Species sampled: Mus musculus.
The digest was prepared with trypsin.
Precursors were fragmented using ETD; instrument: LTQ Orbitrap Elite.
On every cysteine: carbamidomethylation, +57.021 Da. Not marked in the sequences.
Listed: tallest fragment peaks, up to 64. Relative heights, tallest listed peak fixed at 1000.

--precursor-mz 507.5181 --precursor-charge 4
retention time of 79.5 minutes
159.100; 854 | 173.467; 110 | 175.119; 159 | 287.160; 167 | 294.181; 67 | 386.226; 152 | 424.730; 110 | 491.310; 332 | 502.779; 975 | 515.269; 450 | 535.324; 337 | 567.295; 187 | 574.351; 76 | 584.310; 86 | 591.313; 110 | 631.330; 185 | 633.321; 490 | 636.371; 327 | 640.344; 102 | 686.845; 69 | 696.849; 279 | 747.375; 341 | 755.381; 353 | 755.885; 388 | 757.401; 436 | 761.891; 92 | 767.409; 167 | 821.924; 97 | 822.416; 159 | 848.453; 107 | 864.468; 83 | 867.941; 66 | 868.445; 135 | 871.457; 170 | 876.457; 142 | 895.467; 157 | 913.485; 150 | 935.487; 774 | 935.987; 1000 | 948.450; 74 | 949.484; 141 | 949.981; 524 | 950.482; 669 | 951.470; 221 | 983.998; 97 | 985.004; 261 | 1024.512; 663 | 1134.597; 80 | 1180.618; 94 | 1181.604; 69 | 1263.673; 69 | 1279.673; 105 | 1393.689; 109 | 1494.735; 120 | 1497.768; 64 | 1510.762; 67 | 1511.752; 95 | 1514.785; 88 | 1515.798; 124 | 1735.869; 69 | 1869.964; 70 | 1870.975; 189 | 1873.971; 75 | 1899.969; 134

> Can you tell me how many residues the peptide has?
16 residues in total.

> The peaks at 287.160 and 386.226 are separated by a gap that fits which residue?
The separation is 99.066, consistent with valine (V) at residue mass 99.068.

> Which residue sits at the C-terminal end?
R, arginine.

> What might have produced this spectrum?
LYIQTMQERVHPEVQR (prob. 0.99)

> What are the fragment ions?
175.119	y1
864.468	y7
159.100	z1
287.160	z2
386.226	z3
515.269	z4
848.453	z7
424.730	z7^2
502.779	z8^2
567.295	z9^2
631.330	z10^2
696.849	z11^2
747.375	z12^2
867.941	z14^2
949.484	z15^2
633.321	z15^3
294.181	c2
535.324	c4
636.371	c5
767.409	c6
895.467	c7
1024.512	c8
1180.618	c9
1279.673	c10
640.344	c10^2
757.401	c12^2
821.924	c13^2
871.457	c14^2
1869.964	c15
935.487	c15^2
1134.597	z9+1
868.445	z14^2 13C
935.987	c15^2 13C

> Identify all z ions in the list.
z1, z2, z3, z4, z7, z8, z9, z10, z11, z12, z14 and z15.